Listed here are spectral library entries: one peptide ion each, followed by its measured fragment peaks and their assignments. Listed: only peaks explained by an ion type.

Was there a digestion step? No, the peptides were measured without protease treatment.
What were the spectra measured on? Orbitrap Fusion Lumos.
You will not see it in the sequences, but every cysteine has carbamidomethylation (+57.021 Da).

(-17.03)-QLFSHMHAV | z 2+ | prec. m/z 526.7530
864.38  999 b7
1052.49  938 precursor
836.39  886 a7
681.31  354 y6
935.42  295 b8
120.08  284 immonium F
828.38  240 y7
594.28  192 y5
596.28  187 b5
727.32  183 b6
110.07  123 immonium H
326.18  118 y3
189.12  101 y2
197.13  99 a2
457.22  94 y4
568.29  65 a5
269.11  54 int. HM
493.19  45 int. SHMH
578.27  40 b5-H2O
118.09  39 y1
699.32  35 a6
How sure: almost certain

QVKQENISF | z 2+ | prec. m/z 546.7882
253.12  999 y2
727.37  886 b6
166.09  682 y1
120.08  587 immonium F
710.35  417 b6-NH3
822.45  371 b7-H2O
613.33  355 b5
823.43  305 b7-NH3
200.14  266 a2
865.44  210 y7
201.12  198 int. IS
173.13  182 int. IS-CO
355.68  161 b6-NH3++
596.30  160 b5-NH3
709.36  154 b6-H2O
355.18  148 b6-H2O++
183.11  142 int. IS-H2O
How sure: almost certain

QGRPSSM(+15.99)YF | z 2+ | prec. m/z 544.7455
760.34  999 b7
136.07  598 immonium Y
742.33  458 b7-H2O
923.40  297 b8
895.40  270 a8
743.31  250 b7-NH3
329.15  209 y2
120.08  206 immonium F
166.09  187 y1
696.34  166 b7-CH4SO
613.30  146 b6
906.38  107 b8-NH3
905.39  78 b8-H2O
596.28  60 b6-NH3
859.40  53 b8-CH4SO
342.19  48 b3
595.29  41 b6-H2O
How sure: almost certain

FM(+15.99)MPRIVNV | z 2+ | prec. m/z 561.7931
828.47  999 y7
697.43  674 y6
120.08  311 immonium F
295.11  309 b2
891.46  281 b7
792.39  149 b6
1005.50  123 b8
231.11  122 b2-CH4SO
863.46  112 a7
232.13  108 y2
580.36  74 int. PRIVN
215.10  61 y2-NH3
911.52  58 y8-CH4SO
811.45  57 y7-NH3
827.46  52 b7-CH4SO
941.50  51 b8-CH4SO
How sure: almost certain

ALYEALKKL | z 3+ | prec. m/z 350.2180
136.07  999 immonium Y
157.13  637 a2
265.12  310 int. YE-CO
185.13  225 b2
260.20  213 y2
249.16  178 int. LY-CO
572.41  173 y5
293.11  173 int. YE
388.29  169 y3
701.45  163 y6
257.20  142 int. KK
864.52  139 y7
242.18  137 y2-H2O
364.15  137 int. YEA
683.44  104 y6-H2O
501.37  44 y4
441.32  42 int. ALKK
132.10  40 y1
277.15  38 int. LY
370.28  34 y3-H2O
243.17  34 y2-NH3
314.17  27 int. EAL
477.23  27 b4
How sure: almost certain